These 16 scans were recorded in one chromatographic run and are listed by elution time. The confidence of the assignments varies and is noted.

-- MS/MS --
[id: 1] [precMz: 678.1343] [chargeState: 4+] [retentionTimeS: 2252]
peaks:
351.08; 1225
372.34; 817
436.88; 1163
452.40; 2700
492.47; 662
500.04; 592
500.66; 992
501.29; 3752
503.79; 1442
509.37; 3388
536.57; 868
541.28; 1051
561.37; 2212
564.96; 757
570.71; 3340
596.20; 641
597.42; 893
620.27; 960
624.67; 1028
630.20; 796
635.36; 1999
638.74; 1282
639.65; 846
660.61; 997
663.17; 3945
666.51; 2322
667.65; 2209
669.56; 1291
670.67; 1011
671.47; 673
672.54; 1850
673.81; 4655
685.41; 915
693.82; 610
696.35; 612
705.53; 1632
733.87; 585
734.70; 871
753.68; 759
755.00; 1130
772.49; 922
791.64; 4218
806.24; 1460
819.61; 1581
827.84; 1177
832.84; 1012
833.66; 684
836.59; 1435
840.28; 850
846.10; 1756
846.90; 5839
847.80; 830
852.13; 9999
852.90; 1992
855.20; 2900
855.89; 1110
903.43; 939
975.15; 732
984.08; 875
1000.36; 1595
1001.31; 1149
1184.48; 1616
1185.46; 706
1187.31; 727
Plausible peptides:
1. [+229.1629]-K[+229.1629]REEAPSLRP[+15.9949]APPPISGGGYR (55%)
2. [+229.1629]-K[+229.1629]REEAPSLRPAP[+15.9949]PPISGGGYR (10%)
3. another sequence or form (35%)
Ions assigned, taking the likeliest candidate:
b2++	372.34
b3++	436.88
y9++ or y4	452.40
y10++	500.66
y5	509.37
y11++ or b5++	536.57
b11+++ or y17+++	570.71
y6	596.20
parent-H2O++++	673.81
b8++	685.41
b15+++	705.53
b17+++	753.68
b19+++	791.64
y8	806.24
y16++	819.61
b11++	855.89
y9	903.43
y19++	984.08
y10	1000.36
y10 isotope	1001.31
y12	1184.48
y12 isotope	1185.46

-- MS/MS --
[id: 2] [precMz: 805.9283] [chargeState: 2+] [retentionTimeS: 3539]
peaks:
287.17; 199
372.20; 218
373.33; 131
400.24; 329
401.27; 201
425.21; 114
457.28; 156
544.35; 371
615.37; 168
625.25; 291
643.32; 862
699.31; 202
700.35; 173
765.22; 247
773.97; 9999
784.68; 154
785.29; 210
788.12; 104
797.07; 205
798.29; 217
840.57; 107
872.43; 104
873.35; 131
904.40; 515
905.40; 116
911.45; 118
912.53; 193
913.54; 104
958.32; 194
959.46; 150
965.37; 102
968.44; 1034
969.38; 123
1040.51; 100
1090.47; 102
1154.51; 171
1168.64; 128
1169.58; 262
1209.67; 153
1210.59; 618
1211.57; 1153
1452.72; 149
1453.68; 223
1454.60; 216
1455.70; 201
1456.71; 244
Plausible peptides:
1. [+229.1629]-GGISVP[+15.9949]GPMGPSGPR (40%)
2. [+229.1629]-GGISVPGPM[+15.9949]GPSGPR (15%)
3. another sequence or form (45%)
Ions assigned, taking the likeliest candidate:
b1	287.17
b3	457.28
b4	544.35
b5	643.32
parent-H2O++	797.07
y8	798.29
y10	968.44
y10 isotope	969.38

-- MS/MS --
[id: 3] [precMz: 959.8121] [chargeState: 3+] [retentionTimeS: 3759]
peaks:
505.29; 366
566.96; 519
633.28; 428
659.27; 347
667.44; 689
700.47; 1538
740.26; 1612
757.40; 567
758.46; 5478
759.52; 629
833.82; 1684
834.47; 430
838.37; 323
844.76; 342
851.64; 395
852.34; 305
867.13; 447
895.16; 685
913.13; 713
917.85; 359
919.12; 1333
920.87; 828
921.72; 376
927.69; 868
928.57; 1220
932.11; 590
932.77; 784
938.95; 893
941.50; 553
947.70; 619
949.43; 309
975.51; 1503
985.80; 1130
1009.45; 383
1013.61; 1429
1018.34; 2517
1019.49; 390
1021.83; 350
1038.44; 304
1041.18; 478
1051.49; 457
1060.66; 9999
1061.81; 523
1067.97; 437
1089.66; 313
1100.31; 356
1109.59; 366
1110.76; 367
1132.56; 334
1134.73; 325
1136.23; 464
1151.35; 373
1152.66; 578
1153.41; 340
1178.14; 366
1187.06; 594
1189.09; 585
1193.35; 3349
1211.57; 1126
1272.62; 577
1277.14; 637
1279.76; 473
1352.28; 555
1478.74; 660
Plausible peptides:
1. [+229.1629]-QTISVP[+15.9949]GP[+15.9949]P[+15.9949]GPP[+15.9949]GPP[+15.9949]GPP[+15.9949]GTMGASSGVR (30%)
2. [+229.1629]-QTISVP[+15.9949]GP[+15.9949]P[+15.9949]GPP[+15.9949]GPP[+15.9949]GPPGTM[+15.9949]GASSGVR (5%)
3. another sequence or form (65%)
Ions assigned, taking the likeliest candidate:
y5	505.29
y7	633.28
b4	659.27
y15++	700.47
b5-H2O or b13++	740.26
b5	758.46
b5 isotope	759.52
y18++	833.82
y20++	919.12
b7	928.57
y21++	975.51
a8	1013.61
y11-NH3	1018.34
y11-NH3 isotope	1019.49
y23++	1060.66
y12	1132.56
b23++	1187.06
b10	1211.57
b27++	1352.28
b13	1478.74

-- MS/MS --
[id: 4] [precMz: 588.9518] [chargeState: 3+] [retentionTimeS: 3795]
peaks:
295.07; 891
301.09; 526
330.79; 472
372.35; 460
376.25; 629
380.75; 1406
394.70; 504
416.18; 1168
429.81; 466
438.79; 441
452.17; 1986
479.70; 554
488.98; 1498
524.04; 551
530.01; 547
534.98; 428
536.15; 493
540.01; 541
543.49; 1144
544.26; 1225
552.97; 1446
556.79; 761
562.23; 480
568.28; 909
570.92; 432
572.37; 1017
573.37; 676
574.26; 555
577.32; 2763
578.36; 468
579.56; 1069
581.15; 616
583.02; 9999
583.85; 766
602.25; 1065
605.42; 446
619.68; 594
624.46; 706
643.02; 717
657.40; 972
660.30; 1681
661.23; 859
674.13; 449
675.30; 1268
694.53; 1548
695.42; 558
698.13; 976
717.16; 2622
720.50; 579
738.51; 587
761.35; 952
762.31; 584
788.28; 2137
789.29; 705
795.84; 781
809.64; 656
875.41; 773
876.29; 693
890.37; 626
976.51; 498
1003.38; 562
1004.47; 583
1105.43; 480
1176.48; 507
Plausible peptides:
1. [+229.1629]-ADWWTN[+0.9840]TAHYNR (80%)
2. another sequence or form (20%)
Ions assigned:
y4++	295.07
b1	301.09
b2	416.18
y7++	438.79
y3	452.17
y11+++ or y8++	488.98
b7-H2O++	544.26
parent-H2O+++	583.02
b3	602.25
b9++	657.40
y5	660.30
y5 isotope	661.23
y10++	675.30
y6	761.35
y6 isotope	762.31
b4	788.28
b4 isotope	789.29
b11++	795.84
b6	1004.47
b7	1105.43
b8	1176.48

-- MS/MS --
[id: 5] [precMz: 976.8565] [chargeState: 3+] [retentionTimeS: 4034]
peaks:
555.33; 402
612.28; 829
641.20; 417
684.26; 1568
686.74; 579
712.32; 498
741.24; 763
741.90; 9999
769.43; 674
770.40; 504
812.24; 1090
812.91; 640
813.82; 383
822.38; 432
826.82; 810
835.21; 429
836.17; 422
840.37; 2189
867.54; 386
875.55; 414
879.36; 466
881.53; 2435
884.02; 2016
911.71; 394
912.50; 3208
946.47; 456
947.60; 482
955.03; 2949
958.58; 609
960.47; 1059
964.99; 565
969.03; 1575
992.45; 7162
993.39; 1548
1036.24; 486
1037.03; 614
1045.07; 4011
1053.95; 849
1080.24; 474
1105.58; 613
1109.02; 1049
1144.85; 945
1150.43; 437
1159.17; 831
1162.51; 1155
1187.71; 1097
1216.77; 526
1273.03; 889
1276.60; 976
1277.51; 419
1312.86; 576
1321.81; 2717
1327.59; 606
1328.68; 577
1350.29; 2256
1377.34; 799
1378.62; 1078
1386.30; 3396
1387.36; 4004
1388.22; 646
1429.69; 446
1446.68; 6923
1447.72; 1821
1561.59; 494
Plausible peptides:
1. [+229.1629]-GPP[+15.9949]GSAGAP[+15.9949]GK[+229.1629]DGLNGLP[+15.9949]GPIGP[+15.9949]P[+15.9949]GPR (35%)
2. [+229.1629]-GPP[+15.9949]GSAGAP[+15.9949]GK[+229.1629]DGLNGLP[+15.9949]GPIGPP[+15.9949]GP[+15.9949]R (35%)
3. another sequence or form (30%)
Ions assigned, taking the likeliest candidate:
y5	555.33
y6	612.28
b5	641.20
b11++ or a6	684.26
b6	712.32
b12++	741.90
b7	769.43
b14++	826.82
b8	840.37
y9	879.36
y26+++	881.53
b15++	884.02
b16++	912.50
b17++	969.03
y10	992.45
y10 isotope	993.39
y19++	1045.07
b19++	1053.95
y11	1105.58
y21++	1109.02
y22++	1144.85
b21++	1159.17
y12	1162.51
b22++	1187.71
y24++	1216.77
y25++	1273.03
y13	1276.60
y13 isotope	1277.51
y26++	1321.81
y15-NH3	1429.69
y15	1446.68
y15 isotope	1447.72
y16	1561.59

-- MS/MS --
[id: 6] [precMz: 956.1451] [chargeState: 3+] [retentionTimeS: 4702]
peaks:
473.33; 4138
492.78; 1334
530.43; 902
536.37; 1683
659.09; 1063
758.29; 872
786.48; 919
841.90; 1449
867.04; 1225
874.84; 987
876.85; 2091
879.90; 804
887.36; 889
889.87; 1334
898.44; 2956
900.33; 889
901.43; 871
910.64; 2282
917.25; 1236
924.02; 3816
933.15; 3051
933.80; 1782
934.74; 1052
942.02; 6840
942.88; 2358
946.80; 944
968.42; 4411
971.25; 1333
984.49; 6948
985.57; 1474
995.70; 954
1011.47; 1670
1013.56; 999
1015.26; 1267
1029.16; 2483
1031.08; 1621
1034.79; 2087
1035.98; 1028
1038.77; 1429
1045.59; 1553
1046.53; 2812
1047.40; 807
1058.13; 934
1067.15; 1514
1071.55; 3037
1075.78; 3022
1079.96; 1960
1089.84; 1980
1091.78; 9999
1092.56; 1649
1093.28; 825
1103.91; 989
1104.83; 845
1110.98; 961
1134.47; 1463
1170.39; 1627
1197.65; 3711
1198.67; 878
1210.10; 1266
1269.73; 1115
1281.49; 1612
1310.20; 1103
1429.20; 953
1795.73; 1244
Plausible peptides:
1. FNGGGHINHSIFWTNLSPNGGGEPK[+229.1629] (99%)
Ions assigned:
y2	473.33
y8++	492.78
y9++	536.37
b15++	841.90
y14++	867.04
y7	887.36
b16++	898.44
b17-H2O++	933.15
b17++	942.02
y8	984.49
y8 isotope	985.57
b20-H2O++	1067.15
y9	1071.55
b20++	1075.78
b11	1134.47
b23++	1197.65
b12	1281.49
b16	1795.73

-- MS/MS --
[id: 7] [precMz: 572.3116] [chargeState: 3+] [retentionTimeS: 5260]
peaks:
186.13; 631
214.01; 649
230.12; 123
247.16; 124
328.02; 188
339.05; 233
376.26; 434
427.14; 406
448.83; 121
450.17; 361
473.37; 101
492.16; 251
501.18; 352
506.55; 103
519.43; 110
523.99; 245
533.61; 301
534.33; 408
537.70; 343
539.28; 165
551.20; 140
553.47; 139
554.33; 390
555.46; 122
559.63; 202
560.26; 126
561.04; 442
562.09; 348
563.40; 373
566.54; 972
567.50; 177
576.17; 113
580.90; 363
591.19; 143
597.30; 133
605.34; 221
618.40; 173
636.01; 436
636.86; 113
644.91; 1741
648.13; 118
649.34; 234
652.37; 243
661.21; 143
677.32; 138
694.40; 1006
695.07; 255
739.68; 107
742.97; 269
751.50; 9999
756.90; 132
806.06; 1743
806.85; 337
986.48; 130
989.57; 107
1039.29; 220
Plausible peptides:
1. NVNVQNFHISWK[+229.1629] (99%)
Ions assigned:
a2	186.13
b2	214.01
y1	376.26
b4	427.14
y5++	450.17
y6++	523.99
b9++	533.61
parent-H2O+++	566.54
y7++	580.90
y8++	644.91
y3	649.34
y9++	694.40
y10++	751.50

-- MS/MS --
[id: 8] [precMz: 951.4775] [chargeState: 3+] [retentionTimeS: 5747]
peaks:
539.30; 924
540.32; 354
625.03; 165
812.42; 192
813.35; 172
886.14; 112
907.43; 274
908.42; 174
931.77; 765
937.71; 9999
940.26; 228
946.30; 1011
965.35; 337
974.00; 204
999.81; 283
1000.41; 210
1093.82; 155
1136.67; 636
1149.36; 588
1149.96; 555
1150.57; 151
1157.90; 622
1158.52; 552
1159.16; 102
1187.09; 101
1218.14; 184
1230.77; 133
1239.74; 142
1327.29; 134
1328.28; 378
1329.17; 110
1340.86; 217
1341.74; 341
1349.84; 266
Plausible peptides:
1. [+229.1629]-FSWGAEGQ[+0.9840]RPGFGYGGRASDYK[+229.1629] (40%)
2. [+229.1629]-FSWGAEGQRPGFGYGGRASDYK[+229.1629] selected as M+1 (5%)
3. another sequence or form (55%)
Ions assigned, taking the likeliest candidate:
y2	539.30
y2 isotope	540.32
b6	907.43
b6 isotope	908.42
b7-H2O	946.30
b20++	1157.90

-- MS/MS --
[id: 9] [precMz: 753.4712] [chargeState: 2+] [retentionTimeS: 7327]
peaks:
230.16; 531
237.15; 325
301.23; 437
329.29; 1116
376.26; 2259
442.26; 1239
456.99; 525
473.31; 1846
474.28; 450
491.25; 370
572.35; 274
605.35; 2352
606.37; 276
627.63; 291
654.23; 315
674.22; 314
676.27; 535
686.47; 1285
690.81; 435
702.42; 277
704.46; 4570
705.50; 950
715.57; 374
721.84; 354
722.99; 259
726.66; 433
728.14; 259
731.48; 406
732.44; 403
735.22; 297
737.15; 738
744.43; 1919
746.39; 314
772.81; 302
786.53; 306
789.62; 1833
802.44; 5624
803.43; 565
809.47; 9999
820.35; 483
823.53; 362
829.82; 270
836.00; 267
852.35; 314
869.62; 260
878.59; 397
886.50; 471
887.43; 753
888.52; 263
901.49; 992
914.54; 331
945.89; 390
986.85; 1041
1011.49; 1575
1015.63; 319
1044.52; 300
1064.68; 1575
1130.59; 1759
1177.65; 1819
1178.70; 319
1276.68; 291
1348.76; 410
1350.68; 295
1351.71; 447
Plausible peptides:
1. [+229.1629]-VIYVPLTDK[+229.1629] (99%)
Ions assigned:
a1	301.23
b1	329.29
y1	376.26
b2	442.26
y2-H2O	473.31
y2	491.25
b3	605.35
b3 isotope	606.37
b4-H2O	686.47
b4	704.46
parent-H2O++	744.43
y5	802.44
y5 isotope	803.43
y6	901.49
b6	914.54
b7	1015.63
y7	1064.68
b8	1130.59
y8	1177.65
y8 isotope	1178.70

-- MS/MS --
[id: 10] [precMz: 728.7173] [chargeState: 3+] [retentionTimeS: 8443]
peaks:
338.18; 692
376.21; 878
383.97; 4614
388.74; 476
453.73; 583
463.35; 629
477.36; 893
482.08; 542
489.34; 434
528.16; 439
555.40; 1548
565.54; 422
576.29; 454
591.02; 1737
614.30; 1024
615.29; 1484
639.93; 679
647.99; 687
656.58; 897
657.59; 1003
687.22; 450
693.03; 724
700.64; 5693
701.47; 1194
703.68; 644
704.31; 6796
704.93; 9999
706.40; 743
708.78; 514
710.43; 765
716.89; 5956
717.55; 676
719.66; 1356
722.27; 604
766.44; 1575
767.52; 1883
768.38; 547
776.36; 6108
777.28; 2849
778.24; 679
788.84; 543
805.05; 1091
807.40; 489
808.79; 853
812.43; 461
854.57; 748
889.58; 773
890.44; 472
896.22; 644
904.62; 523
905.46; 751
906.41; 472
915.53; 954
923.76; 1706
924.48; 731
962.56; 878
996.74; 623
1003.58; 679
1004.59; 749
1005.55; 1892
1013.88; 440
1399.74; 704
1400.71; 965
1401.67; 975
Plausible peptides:
1. [+229.1629]-N[+0.9840]LEGYVGFANLPNQVYR (65%)
2. [+229.1629]-NLEGYVGFAN[+0.9840]LPNQVYR (5%)
3. [+229.1629]-NLEGYVGFANLPNQVYR selected as M+1 (5%)
4. another sequence or form (25%)
Ions assigned, taking the likeliest candidate:
y2	338.18
y6++	388.74
b11++	704.93
y6	776.36
y6 isotope	777.28
b5	807.40
y7	889.58
y7 isotope	890.44
b15++	923.76
y8	1003.58
b16++	1005.55

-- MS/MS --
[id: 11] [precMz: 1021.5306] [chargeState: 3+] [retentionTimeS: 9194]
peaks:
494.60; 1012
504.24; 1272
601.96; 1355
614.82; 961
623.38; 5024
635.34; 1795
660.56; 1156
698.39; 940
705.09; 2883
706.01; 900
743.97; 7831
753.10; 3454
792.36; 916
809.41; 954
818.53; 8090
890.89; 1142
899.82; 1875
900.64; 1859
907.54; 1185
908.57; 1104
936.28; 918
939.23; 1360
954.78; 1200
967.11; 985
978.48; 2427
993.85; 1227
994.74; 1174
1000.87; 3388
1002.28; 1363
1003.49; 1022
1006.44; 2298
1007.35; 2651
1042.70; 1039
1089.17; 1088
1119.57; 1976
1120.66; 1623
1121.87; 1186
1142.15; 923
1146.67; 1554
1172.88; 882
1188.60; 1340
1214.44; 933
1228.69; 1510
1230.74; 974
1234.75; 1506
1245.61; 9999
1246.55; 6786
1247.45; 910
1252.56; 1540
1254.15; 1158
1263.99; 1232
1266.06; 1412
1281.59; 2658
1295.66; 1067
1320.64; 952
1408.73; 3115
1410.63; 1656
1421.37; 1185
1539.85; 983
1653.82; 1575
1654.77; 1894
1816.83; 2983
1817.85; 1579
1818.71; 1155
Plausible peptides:
1. [+229.1629]-DLYANTVLSGGTTMYPGIADRMQ[+0.9840]K[+229.1629] selected as M+1 (55%)
2. another sequence or form (45%)
Ions assigned:
y9++	623.38
y10++	705.09
b13-H2O++ or y19+++	753.10
y4	792.36
b14-H2O++	818.53
y14-H2O++	890.89
y14++ or b15-H2O++	899.82
y5	907.54
y6	978.48
b7	1006.44
b18++	1042.70
b8	1119.57
b8 isotope	1120.66
b9-H2O	1188.60
y9	1245.61
y9 isotope	1246.55
b11	1320.64
y10	1408.73
y11	1539.85
b14	1653.82
b14 isotope	1654.77
b15	1816.83
b15 isotope	1817.85

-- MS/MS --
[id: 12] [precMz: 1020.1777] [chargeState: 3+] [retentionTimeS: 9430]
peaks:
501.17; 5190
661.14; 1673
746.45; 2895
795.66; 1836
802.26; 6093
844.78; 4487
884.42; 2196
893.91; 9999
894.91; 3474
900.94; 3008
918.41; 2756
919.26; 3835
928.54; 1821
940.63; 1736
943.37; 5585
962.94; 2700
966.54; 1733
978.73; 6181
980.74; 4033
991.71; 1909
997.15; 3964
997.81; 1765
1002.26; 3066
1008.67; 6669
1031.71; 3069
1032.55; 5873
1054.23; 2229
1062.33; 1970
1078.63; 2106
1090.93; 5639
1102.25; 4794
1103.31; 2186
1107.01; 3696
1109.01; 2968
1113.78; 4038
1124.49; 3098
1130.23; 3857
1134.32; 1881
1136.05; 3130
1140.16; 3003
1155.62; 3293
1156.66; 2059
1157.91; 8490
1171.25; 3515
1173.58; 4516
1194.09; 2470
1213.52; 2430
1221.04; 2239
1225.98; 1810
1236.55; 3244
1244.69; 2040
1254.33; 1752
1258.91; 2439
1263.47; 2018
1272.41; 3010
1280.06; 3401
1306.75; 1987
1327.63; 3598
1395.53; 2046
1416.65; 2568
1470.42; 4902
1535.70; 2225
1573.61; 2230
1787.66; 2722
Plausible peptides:
1. [+229.1629]-N[+0.9840]MITGTAPLDGC[+57.0215]ILVVAANDGPM[+15.9949]PQTR (65%)
2. another sequence or form (35%)
Ions assigned:
y4	501.17
y7	802.26
b14++	844.78
b15++	893.91
b7	919.26
b16++	943.37
b17++	978.73
y10	1102.25
y10 isotope	1103.31
b21++	1157.91
y11	1173.58
b10	1244.69
y12-H2O	1254.33
y12	1272.41
b23++	1280.06

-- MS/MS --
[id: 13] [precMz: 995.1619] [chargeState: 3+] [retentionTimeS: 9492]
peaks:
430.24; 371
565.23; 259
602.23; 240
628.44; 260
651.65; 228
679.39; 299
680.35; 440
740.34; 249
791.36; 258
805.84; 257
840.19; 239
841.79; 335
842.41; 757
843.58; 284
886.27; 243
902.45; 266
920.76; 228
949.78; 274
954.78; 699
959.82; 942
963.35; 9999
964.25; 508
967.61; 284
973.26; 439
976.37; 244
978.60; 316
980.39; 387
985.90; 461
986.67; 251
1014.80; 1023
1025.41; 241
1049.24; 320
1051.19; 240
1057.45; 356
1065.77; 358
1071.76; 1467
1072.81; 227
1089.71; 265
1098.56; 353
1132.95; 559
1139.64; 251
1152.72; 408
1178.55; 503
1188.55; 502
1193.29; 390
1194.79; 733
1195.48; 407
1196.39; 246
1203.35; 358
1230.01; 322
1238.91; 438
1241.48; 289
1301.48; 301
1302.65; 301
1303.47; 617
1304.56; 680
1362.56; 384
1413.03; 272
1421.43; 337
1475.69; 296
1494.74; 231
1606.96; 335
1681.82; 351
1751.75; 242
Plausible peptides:
1. [+229.1629]-GSIHDFPGFDPN[+0.9840]QDAEALYTAMK[+229.1629] (20%)
2. [+229.1629]-GSIHDFPGFDPNQ[+0.9840]DAEALYTAMK[+229.1629] (15%)
3. another sequence or form (65%)
Ions assigned, taking the likeliest candidate:
y4	679.39
y5	842.41
y5 isotope	843.58
y15-H2O++	963.35
b17++	1014.80
b18++	1071.76
b10	1302.65
b22++	1304.56
y13	1681.82

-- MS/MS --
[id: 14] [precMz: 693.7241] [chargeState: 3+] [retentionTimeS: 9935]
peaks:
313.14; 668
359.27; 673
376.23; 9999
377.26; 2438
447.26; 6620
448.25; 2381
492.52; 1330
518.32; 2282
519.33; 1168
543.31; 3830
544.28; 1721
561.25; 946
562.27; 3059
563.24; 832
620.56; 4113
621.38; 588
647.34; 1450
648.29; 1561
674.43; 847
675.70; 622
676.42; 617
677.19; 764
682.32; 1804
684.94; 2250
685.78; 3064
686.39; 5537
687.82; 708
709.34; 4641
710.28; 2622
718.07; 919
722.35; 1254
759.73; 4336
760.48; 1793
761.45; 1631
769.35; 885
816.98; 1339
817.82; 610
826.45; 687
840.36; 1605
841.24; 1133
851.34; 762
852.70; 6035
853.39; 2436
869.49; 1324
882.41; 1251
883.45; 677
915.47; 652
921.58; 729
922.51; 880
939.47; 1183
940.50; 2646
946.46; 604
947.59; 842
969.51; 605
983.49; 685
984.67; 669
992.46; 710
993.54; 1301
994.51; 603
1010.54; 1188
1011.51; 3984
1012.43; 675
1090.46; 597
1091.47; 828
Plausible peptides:
1. [+229.1629]-LTVPELTQQMFDAK[+229.1629] (99%)
Ions assigned:
y1-NH3	359.27
y1	376.23
y1 isotope	377.26
y2	447.26
y2 isotope	448.25
b7++	492.52
b3	543.31
y3	562.27
y3 isotope	563.24
b9++	620.56
b10++	685.78
parent-H2O+++	687.82
y4	709.34
y4 isotope	710.28
b11++	759.73
b5 or y11++	769.35
b12++	816.98
y5	840.36
b13++	852.70
b6	882.41
b6 isotope	883.45
b7	983.49

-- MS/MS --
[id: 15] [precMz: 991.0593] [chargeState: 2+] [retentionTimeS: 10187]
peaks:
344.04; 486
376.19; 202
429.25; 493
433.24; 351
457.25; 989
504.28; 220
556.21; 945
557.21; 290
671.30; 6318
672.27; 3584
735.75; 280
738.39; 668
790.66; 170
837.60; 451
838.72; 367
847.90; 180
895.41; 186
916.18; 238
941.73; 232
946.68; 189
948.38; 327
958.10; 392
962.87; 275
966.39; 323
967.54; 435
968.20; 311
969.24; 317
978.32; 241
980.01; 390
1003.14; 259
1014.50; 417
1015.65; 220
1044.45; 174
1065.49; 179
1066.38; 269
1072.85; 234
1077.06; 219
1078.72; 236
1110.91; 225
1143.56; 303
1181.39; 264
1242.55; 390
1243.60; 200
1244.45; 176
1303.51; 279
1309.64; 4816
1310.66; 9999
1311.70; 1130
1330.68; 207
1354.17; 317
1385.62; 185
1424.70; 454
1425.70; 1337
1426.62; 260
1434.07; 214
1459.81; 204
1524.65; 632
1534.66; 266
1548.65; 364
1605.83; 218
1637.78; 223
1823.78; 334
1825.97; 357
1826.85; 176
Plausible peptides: unknown

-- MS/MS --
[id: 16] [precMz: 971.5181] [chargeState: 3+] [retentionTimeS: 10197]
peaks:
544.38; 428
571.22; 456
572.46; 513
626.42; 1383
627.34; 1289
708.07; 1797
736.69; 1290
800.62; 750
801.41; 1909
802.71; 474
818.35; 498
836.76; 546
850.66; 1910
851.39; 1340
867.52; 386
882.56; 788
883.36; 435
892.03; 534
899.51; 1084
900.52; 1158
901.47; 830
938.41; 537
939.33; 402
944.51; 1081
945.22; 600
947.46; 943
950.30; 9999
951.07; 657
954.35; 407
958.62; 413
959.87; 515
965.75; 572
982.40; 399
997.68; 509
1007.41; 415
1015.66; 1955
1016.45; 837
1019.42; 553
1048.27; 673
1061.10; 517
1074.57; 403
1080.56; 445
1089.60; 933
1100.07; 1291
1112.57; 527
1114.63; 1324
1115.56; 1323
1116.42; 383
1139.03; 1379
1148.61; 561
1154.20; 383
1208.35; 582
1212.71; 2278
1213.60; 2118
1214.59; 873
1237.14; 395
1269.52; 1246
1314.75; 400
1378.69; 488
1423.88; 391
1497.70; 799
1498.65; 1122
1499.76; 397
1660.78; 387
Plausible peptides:
1. [+229.1629]-SINPLGGFVHYGEVTN[+0.9840]DFVM[+15.9949]LK[+229.1629] (65%)
2. [+229.1629]-SIN[+0.9840]PLGGFVHYGEVTNDFVM[+15.9949]LK[+229.1629] (15%)
3. another sequence or form (20%)
Ions assigned, taking the likeliest candidate:
b3	544.38
b10++	626.42
b11++	708.07
b12++	736.69
b13++	801.41
b14++	850.66
b7-NH3	851.39
y5	882.56
b16-NH3++	950.30
b16++	958.62
b8	1015.66
b18++	1089.60
y7	1112.57
b9	1114.63
b19++	1139.03
b20++	1212.71
b21++	1269.52
y11	1498.65
y11 isotope	1499.76

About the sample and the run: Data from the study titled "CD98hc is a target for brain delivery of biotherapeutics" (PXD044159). The biological source of the sample is Homo sapiens. The study engineers an Fc-based transport vehicle binding CD98hc (SLC3A2) to carry antibodies across the blood-brain barrier, and characterises its kinetics and biodistribution in knock-in mice and cynomolgus monkeys. These runs are TMT-multiplexed proteomics of isolated brain vessels (capillaries), likely used to profile membrane transporter targets such as CD98hc at the blood-brain barrier. The runs are two TMT sets, each split into 8 high-pH fractions. Proteolysis was carried out with trypsin. Peptides were fragmented with CID and the spectra were recorded on Orbitrap Fusion. Fragments were measured at unit resolution, so match them within 0.5 m/z.